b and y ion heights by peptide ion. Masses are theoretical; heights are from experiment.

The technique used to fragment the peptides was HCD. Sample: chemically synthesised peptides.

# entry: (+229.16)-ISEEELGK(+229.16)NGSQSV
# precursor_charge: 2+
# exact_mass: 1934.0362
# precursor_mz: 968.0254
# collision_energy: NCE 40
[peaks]
118.086 / 30 y1
205.118 / 20 y2
343.254 / 850 b1
430.286 / 420 b2
559.329 / 520 b3
591.273 / 10 y6
672.892 / 140 b8^2
688.371 / 640 b4
729.914 / 140 b9^2
758.425 / 110 b10^2
801.941 / 100 b11^2
817.414 / 1000 b5
865.970 / 80 b12^2
909.486 / 30 b13^2
930.498 / 340 b6
948.531 / 110 y7
987.520 / 260 b7
1005.553 / 330 y8
1118.637 / 120 y9
1247.679 / 50 y10
1376.722 / 50 y11
1592.797 / 50 y13

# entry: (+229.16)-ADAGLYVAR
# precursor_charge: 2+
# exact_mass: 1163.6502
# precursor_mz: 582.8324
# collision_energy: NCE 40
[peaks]
175.119 / 1000 y1
246.156 / 120 y2
301.207 / 150 b1
345.224 / 60 y3
416.234 / 370 b2
487.271 / 70 b3
508.288 / 40 y4
544.293 / 330 b4
621.372 / 10 y5
657.377 / 490 b5
678.393 / 40 y6
749.430 / 360 y7
820.440 / 280 b6
864.457 / 70 y8
919.509 / 50 b7
990.546 / 30 b8

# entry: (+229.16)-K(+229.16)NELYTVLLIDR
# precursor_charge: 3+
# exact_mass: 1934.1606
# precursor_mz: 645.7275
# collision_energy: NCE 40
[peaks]
175.119 / 1000 y1
290.146 / 70 y2
294.218 / 80 b1^2
351.239 / 130 b2^2
403.230 / 90 y3
415.261 / 90 y7^2
415.760 / 990 b3^2
472.302 / 440 b4^2
516.314 / 160 y4
553.834 / 510 b5^2
587.428 / 30 b1
604.358 / 880 b6^2
629.398 / 230 y5
653.892 / 550 b7^2
701.471 / 30 b2
710.434 / 290 b8^2
728.466 / 170 y6
766.976 / 40 b9^2
829.514 / 280 y7
830.514 / 170 b3
881.032 / 110 b11^2
943.598 / 60 b4
992.578 / 280 y8
1105.662 / 160 y9
1106.661 / 130 b5
1207.709 / 50 b6
1234.704 / 50 y10
1306.777 / 30 b7
1348.747 / 120 y11
1419.861 / 20 b8

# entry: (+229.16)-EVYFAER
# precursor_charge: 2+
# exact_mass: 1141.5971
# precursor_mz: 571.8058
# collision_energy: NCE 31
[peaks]
175.119 / 1000 y1
304.162 / 20 y2
359.213 / 320 b1
375.199 / 20 y3
458.281 / 310 b2
522.267 / 70 y4
621.345 / 520 b3
685.330 / 180 y5
768.413 / 560 b4
784.399 / 350 y6
839.450 / 620 b5
968.493 / 710 b6

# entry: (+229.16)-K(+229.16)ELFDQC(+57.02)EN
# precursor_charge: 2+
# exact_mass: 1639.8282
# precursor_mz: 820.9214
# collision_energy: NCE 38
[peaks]
133.061 / 40 y1
422.134 / 30 y3
488.815 / 100 b4^2
546.329 / 1000 b5^2
587.428 / 100 b1
610.358 / 170 b6^2
690.373 / 80 b7^2
716.471 / 120 b2
754.895 / 40 b8^2
829.555 / 60 b3
976.623 / 30 b4
1091.650 / 110 b5
1219.709 / 20 b6

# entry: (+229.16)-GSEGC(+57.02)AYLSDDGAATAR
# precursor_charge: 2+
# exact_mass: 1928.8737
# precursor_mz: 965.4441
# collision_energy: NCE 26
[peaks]
175.119 / 130 y1
246.156 / 20 y2
287.192 / 40 b1
347.204 / 20 y3
374.224 / 50 b2
418.241 / 30 y4
503.266 / 190 b3
546.299 / 1000 y6
560.288 / 50 b4
661.326 / 480 y7
720.318 / 60 b5
776.353 / 30 y8
791.356 / 90 b6
863.385 / 120 y9
954.419 / 170 b7
976.469 / 90 y10
1067.503 / 150 b8
1139.533 / 80 y11
1154.535 / 50 b9
1210.570 / 60 y12
1269.562 / 390 b10
1370.600 / 30 y13
1384.589 / 660 b11
1427.622 / 160 y14
1512.647 / 40 b13
1556.665 / 30 y15
1583.685 / 40 b14
1643.697 / 40 y16
1755.769 / 40 b16

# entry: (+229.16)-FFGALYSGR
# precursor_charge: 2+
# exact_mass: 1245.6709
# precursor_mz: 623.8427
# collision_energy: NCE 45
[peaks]
175.119 / 920 y1
232.140 / 200 y2
319.172 / 200 y3
377.239 / 590 b1
482.236 / 170 y4
524.307 / 220 b2
581.328 / 750 b3
595.320 / 70 y5
652.366 / 1000 b4
666.357 / 50 y6
723.378 / 130 y7
765.450 / 270 b5
870.447 / 130 y8
928.513 / 30 b6

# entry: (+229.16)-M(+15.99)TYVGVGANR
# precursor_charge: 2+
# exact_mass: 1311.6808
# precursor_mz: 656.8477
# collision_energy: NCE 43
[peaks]
175.119 / 960 y1
289.162 / 110 y2
360.199 / 70 y3
377.206 / 110 b1
417.220 / 200 y4
418.225 / 30 y8^2
478.253 / 100 b2
516.289 / 90 y5
573.310 / 380 y6
672.379 / 210 y7
740.385 / 50 b4
797.406 / 120 b5
835.442 / 1000 y8
936.490 / 380 y9

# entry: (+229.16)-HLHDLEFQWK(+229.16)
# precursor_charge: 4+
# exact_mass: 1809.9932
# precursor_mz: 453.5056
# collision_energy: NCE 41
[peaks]
309.190 / 160 b3^2
366.703 / 1000 b4^2
376.276 / 440 y1
423.245 / 110 b5^2
480.313 / 270 b2
487.766 / 110 b6^2
562.355 / 210 y2
617.372 / 40 b3
732.399 / 90 b4
845.483 / 10 b5
974.526 / 20 b6

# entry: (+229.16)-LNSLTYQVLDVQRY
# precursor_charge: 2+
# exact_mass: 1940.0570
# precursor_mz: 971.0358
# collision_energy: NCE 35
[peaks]
338.182 / 100 y2
343.254 / 500 b1
457.297 / 300 b2
466.241 / 100 y3
544.329 / 350 b3
565.309 / 1000 y4
657.413 / 300 b4
680.336 / 100 y5
758.461 / 300 b5
793.420 / 50 y6
892.489 / 50 y7
921.524 / 100 b6
1020.547 / 50 y8
1049.583 / 150 b7
1183.611 / 50 y9
1376.762 / 50 b10

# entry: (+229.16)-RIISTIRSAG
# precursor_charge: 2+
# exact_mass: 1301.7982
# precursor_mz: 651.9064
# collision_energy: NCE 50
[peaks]
147.076 / 240 y2
386.271 / 1000 b1
390.210 / 230 y4
400.763 / 240 b5^2
499.355 / 230 b2
503.294 / 220 y5
612.439 / 150 b3
699.471 / 180 b4
800.519 / 190 b5
804.457 / 240 y8
913.603 / 160 b6
917.541 / 170 y9